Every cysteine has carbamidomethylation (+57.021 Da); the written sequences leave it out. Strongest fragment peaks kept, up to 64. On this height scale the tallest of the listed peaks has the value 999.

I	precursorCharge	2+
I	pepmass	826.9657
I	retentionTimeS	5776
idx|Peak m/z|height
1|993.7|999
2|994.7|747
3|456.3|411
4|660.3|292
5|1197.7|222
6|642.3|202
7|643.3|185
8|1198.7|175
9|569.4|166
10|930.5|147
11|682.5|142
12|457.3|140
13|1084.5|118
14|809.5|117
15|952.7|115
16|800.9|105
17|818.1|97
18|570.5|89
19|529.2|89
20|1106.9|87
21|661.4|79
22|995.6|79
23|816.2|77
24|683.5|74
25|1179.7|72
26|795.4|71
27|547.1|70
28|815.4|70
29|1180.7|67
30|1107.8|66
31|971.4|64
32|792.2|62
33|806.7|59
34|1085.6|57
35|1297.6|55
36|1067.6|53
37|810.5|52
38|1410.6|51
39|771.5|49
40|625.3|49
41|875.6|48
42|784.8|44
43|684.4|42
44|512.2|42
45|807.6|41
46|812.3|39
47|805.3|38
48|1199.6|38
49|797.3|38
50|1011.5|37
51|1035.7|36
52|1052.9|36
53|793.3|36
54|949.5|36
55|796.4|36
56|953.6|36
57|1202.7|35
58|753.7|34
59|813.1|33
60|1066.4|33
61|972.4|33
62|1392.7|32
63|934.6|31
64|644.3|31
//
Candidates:
1) SENTDIPTLLIPAIR, 0.90
Modifications: none; Molecular formula: C73H125N19O24; Theoretical neutral mass: 1651.9145 Da; Mass error: +1.4 ppm; Bond coverage: 5 of 14; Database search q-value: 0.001; Order taken from the database: S1-D5, P7-L9, P12-R15
Fragment assignments:
ion	m/z
y4	456.3
y5	569.4
y6	682.5
y9	993.7
y10	1106.9
b5	547.1
b6	660.3
b9	971.4
b10	1084.5
b11	1197.7
b5-H2O	529.2
b6-H2O	642.3
b10-NH3	1067.6
b11-H2O	1179.7
precursor-H2O++	818.1
y4 M+1	457.3
b6 M+1	661.4
y6 M+1	683.5
b9 M+1	972.4
y9 M+1	994.7
b10 M+1	1085.6
y10 M+1	1107.8
b11 M+1	1198.7

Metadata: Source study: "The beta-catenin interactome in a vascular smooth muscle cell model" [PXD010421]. Organism of origin: Rattus norvegicus. Conditions of this sample: strain: A10 (ATCC CRL-1476); material: aortic vascular smooth muscle cells; medium: high glucose DMEM with 10% fetal bovine serum; treatment: anti-beta-catenin antibody pull-down; extract: immunoprecipitate eluate. Proteolysis was carried out with trypsin. Run on LTQ Orbitrap Elite, fragmented with CID. Low-resolution MS/MS; allow 0.5 m/z on fragment masses.